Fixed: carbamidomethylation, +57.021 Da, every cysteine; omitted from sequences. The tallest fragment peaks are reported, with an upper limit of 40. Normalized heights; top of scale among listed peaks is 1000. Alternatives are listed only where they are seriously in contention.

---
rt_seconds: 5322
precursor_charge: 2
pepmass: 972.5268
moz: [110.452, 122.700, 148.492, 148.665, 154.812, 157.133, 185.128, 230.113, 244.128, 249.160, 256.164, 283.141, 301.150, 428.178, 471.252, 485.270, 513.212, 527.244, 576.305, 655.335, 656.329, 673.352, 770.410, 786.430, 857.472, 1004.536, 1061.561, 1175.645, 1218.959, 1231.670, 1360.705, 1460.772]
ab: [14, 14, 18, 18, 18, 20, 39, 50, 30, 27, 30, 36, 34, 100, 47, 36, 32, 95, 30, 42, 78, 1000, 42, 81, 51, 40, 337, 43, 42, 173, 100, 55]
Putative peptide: IAATQVEGIGFAIPSNEVK, 0.99
Mods: none | Monoisotopic mass: 1943.0364 Da | Precursor error: +1.4 ppm | Backbone bonds with an ion: 12 of 18 | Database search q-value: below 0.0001 | Observed mass: 1943.039 Da | Order not shown by the fragments: I1-A2, T4-Q5, S15-K19
Peak identities:
y6+: 673.35
y10+: 1061.56
y12+: 1231.67
y13+: 1360.71
internal-PSNE: 428.18
internal-PSNEV: 527.24
y7+: 786.43
y6-NH3+: 656.33
y8+: 857.47
internal-TQ: 230.11
y4-H2O+: 471.25
b8+: 770.41
y6-H2O+: 655.34
y9+: 1004.54
b2+: 185.13
internal-ATQ-H2O: 283.14
b5+: 485.27
internal-ATQ: 301.15
internal-AAT: 244.13
b3+: 256.16
y5+: 576.31
a2+: 157.13

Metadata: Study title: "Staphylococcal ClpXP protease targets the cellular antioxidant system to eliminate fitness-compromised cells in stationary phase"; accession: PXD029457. Sample organism: Staphylococcus aureus. Protein digestion was performed with trypsin. What were the spectra measured on? Orbitrap Fusion Lumos.